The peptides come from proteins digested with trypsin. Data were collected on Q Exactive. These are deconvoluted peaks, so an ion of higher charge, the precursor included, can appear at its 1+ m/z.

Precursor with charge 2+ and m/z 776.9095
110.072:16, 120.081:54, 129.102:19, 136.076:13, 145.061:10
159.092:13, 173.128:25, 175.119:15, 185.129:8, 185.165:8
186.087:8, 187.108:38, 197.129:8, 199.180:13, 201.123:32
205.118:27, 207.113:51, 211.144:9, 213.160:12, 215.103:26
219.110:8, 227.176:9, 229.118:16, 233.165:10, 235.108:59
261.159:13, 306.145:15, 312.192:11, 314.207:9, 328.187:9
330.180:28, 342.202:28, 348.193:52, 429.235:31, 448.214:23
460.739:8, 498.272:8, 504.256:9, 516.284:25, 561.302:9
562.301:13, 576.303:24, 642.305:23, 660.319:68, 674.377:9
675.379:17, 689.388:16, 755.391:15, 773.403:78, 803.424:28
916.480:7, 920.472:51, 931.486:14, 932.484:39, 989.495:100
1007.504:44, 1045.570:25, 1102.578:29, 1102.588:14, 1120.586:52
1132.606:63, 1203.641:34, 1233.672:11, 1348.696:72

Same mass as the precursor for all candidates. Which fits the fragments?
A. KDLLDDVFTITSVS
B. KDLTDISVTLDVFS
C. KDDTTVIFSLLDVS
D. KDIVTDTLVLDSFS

Result: C, KDDTTVIFSLLDVS.

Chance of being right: 0.99
Identified fragments: 989.495 is b9-H2O; 773.403 is b7; 1348.696 is b12; 660.319 is b6; 235.108 is int. FS; 120.081 is F immonium; 348.193 is int. IFS; 1120.586 is b10; 207.113 is int. FS-CO; 920.472 is b8; 1007.504 is b9; 187.108 is y2-H2O; 201.123 is int. TV; 429.235 is int. SLLD; 1102.578 is b10-H2O; 342.202 is int. LLD; 330.180 is int. IFS-H2O; 205.118 is y2; 215.103 is int. DV; 173.128 is int. TV-CO; 642.305 is b6-H2O; 229.118 is int. LD; 755.391 is b7-H2O; 199.180 is int. LL-CO; 261.159 is int. IF; 213.160 is int. VI; 1233.672 is b11; 233.165 is int. IF-CO; 227.176 is int. LL; 504.256 is b9²⁺; 328.187 is int. LDV; 314.207 is int. TVI; 460.739 is b8²⁺; 185.165 is int. VI-CO